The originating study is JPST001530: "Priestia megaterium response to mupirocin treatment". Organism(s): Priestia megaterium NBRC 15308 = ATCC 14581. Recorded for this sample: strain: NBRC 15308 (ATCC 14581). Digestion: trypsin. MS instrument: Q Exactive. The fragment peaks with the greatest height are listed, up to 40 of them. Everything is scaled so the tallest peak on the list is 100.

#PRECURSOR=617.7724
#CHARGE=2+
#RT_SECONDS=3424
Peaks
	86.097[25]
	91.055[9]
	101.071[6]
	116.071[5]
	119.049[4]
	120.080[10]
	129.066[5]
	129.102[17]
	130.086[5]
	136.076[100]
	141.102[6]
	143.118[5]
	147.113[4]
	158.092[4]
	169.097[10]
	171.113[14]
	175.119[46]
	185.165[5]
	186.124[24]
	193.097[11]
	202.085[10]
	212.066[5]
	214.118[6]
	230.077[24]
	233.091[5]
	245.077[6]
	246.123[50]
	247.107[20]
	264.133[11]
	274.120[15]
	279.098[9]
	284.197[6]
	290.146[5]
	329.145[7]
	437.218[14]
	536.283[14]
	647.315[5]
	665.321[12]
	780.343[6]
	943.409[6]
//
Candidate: QYYDEVFDR, 99%
Modifications: none
Formula: C56H75N13O19
Mass error: +0.0 ppm
Matched intensity: 49%
Cleavages seen: 7 of 8
From protein: Glycosyl transferases group 1 family protein (BG04_3407, A0A0B6ADU0)
Location: 585-593
Organism: Priestia megaterium
Precursor neutral mass: 1233.530 Da
Stretches of unproven order: Q1-Y2
Assignments: 175.119 -> y1, 290.146 -> y2, 437.218 -> y3, 536.283 -> y4, 665.321 -> y5, 780.343 -> y6, 943.409 -> y7, 158.092 -> y1-NH3, 647.315 -> y5-H2O, 274.120 -> b2-H2O, 101.071 -> a1, 264.133 -> a2, 245.077 -> int(DE), 279.098 -> int(YD), 120.080 -> imm F, 136.076 -> imm Y